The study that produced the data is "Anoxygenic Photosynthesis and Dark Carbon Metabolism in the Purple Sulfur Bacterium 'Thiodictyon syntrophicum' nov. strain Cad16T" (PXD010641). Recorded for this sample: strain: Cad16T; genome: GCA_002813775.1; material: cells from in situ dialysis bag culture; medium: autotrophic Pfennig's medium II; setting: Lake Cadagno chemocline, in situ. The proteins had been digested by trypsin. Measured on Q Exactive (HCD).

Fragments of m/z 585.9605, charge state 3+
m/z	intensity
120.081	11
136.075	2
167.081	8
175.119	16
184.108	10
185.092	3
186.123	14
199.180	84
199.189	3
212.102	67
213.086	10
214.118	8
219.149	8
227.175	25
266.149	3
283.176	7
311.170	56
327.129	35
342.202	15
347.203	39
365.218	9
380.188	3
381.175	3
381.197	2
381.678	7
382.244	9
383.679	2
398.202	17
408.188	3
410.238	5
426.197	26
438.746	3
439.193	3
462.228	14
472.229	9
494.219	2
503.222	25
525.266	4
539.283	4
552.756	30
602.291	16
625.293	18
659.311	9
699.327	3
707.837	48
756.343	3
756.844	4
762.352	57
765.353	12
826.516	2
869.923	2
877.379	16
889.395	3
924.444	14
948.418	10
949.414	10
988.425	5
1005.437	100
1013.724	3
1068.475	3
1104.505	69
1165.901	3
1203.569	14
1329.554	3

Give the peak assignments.
m/z 175.119: y1
m/z 347.203: y3
m/z 462.228: y4
m/z 625.293: y5
m/z 762.352: y6
m/z 381.678: y6++
m/z 877.379: y7
m/z 439.193: y7++
m/z 948.418: y8
m/z 1005.437: y9
m/z 503.222: y9++
m/z 1104.505: y10
m/z 552.756: y10++
m/z 1203.569: y11
m/z 602.291: y11++
m/z 659.311: y12++
m/z 707.837: y13++
m/z 472.229: y13+++
m/z 765.353: y14++
m/z 227.175: b2
m/z 342.202: b3
m/z 494.219: y9-H2O++
m/z 699.327: y13-NH3++
m/z 756.343: y14-H2O++
m/z 756.844: y14-NH3++
m/z 199.180: a2
m/z 184.108: PN-CO internal
m/z 185.092: DP-CO internal
m/z 186.123: NV-CO internal
m/z 212.102: PN internal
m/z 213.086: DP internal
m/z 214.118: NV internal
m/z 311.170: PNV internal
m/z 327.129: DPN internal
m/z 410.238: PNVV internal
m/z 426.197: DPNV internal
m/z 136.075: imm. Y
m/z 949.414: y8 M+1

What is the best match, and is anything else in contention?
ILDPNVVGADHYDTAR, high, 99%